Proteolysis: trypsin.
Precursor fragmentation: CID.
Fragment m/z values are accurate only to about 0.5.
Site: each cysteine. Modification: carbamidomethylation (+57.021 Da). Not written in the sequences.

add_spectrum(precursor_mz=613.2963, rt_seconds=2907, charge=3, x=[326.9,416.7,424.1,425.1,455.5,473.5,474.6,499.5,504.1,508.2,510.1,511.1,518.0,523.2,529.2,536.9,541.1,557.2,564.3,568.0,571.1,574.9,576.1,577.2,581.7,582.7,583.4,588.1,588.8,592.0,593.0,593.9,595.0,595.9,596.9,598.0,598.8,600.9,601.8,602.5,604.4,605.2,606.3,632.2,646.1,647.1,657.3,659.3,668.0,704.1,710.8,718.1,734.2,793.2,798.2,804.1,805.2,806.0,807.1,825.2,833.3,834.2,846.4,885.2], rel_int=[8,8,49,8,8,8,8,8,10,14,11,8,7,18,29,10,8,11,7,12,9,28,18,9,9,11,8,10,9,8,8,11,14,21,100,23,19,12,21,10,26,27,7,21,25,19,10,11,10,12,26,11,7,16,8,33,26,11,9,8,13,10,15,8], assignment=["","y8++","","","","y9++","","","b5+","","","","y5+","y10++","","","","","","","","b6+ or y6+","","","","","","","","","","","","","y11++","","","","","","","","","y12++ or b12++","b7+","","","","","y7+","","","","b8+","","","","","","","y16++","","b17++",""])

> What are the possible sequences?
TAEAMAAFVNQEGGTNVK (99%)